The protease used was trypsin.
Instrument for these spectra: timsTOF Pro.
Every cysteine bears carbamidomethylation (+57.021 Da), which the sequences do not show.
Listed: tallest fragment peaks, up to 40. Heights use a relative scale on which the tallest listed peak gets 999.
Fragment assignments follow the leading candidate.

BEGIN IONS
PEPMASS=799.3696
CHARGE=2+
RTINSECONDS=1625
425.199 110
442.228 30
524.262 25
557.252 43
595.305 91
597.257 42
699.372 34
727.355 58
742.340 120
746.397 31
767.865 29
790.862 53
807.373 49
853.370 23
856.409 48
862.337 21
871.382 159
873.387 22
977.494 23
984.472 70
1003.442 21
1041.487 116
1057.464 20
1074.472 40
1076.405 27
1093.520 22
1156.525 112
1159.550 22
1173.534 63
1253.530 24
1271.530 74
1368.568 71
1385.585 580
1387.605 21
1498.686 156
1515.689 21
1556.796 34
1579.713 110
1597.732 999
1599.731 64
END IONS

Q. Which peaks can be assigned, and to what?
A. {"y3": 425.199, "y4": 524.262, "y5": 595.305, "y6": 742.340, "y7": 871.382, "y8": 984.472, "y9": 1041.487, "y10": 1156.525, "y11": 1271.530, "y12": 1385.585, "y13": 1498.686, "b4": 442.228, "b5": 557.252, "b7": 727.355, "b8": 856.409, "b9": 1003.442, "b10": 1074.472, "b11": 1173.534, "y7-H2O": 853.370, "y9-CH4SO": 977.494, "y11-H2O": 1253.530, "y12-NH3": 1368.568, "b6-NH3": 597.257, "b10-NH3": 1057.464, "parent-NH3++": 790.862, "parent": 1597.732}

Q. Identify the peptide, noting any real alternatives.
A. VINDDGLEM[+15.9949]AVDYK [0.99]